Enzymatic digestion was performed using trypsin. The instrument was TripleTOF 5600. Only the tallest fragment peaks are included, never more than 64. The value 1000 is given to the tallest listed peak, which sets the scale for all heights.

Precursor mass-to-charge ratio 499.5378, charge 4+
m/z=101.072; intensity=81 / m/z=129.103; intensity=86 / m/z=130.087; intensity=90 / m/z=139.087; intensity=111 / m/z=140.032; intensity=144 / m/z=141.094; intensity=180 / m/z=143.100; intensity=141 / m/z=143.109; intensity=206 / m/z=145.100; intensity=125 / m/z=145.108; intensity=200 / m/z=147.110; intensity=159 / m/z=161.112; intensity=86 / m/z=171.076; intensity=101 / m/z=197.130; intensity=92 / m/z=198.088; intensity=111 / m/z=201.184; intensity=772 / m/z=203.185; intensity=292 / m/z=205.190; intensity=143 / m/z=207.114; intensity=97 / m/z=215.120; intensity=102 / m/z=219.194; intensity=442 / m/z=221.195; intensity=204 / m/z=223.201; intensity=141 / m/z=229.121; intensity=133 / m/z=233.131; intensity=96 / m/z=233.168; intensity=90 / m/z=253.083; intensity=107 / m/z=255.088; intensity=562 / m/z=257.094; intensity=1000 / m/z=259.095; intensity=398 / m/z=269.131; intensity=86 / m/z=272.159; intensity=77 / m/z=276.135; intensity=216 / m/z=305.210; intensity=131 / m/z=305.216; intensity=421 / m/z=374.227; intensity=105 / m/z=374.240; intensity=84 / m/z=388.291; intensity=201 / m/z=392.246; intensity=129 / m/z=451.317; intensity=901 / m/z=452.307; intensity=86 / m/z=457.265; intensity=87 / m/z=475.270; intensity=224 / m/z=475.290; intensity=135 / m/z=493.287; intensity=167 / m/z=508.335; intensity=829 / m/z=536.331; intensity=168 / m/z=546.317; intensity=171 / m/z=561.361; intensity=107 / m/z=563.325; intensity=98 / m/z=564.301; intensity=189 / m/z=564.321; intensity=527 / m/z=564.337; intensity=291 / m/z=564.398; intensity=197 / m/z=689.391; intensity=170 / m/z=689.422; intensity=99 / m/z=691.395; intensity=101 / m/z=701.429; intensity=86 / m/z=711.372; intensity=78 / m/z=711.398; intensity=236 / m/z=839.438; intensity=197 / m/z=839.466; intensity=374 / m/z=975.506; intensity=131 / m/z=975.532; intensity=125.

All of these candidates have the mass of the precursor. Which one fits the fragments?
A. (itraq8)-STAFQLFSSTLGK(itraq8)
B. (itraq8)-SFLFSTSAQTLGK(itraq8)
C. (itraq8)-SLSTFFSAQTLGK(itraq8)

The answer is A, (itraq8)-STAFQLFSSTLGK(itraq8). Totals of matched b and y ions: 7 for A, 3 for B and 3 for C.

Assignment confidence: 0.99
Annotation: 101.072 (immonium Q), 272.159 (internal TLG), 305.210 (intact tag), 392.246 (b1), 451.317 (y1), 475.290 (b2-H2O), 493.287 (b2), 508.335 (y2), 536.331 (a3), 546.317 (b3-H2O), 564.337 (b3), 711.398 (b4), 839.466 (b5)